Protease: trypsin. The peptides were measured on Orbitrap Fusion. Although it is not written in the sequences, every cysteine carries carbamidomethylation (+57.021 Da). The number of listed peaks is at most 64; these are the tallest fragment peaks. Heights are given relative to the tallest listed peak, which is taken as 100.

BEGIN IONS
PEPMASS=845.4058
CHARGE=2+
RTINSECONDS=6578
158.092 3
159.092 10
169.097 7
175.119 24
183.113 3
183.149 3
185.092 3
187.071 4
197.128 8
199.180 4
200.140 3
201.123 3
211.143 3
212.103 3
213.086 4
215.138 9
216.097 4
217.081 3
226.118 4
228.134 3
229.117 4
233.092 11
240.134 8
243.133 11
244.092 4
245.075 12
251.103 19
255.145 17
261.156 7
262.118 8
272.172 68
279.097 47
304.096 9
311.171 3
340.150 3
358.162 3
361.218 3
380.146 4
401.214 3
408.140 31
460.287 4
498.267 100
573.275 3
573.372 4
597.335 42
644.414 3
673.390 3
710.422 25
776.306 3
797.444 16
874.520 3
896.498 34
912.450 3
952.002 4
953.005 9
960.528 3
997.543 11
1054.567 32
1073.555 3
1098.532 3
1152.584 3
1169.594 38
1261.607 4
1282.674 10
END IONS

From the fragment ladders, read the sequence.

The precursor at m/z 845.4058, charge 2+, has a neutral mass of 1688.797 Da.

y ladder as read from the C-terminus, with water plus a proton (19.018) as the base:
y1 175.119: +156.101 = R
y2 272.172: +97.053 = P
y3 401.214: +129.042 = E
y4 498.267: +97.053 = P
y5 597.335: +99.068 = V
y6 710.422: +113.087 = L/I
y7 896.498: +186.076 = W
y8 997.543: +101.045 = T
y9 1054.567: +57.024 = G
y10 1169.594: +115.027 = D
y11 1282.674: +113.080 = L/I
The last y ion falls 407.13 short of MH+, which corresponds to a stretch of undetermined residues

b-ion series, N-terminus onward, starting at 1.007 (a proton):
b2 279.097: +278.090 = possibly D + Y, or F + M, or M + M(+15.99) (order not shown)
b3 408.140: +129.043 = E

These steps get as far as <278.090>ELDGTWLVPEPR, leaving the gaps open. Leu and Ile weigh the same, so both are written L.

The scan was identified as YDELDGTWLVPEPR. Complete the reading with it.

Gap 278.090 -> YD (278.090)
Its calculated mass is 1688.805 Da, and the precursor gives 1688.797.

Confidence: confident, 99%
Explained peaks:
175.119: y1
272.172: y2
401.214: y3
498.267: y4
597.335: y5
710.422: y6
896.498: y7
997.543: y8
1054.567: y9
1169.594: y10
1282.674: y11
279.097: b2
408.140: b3
158.092: y1-17
255.145: y2-17
776.306: b7-18
251.103: a2
380.146: a3
197.128: int. VP
201.123: int. LD-28
215.138: int. EL-28
217.081: int. DE-28
229.117: int. LD
243.133: int. EL
245.075: int. DE
340.150: int. DEL-18
358.162: int. DEL
159.092: imm(W)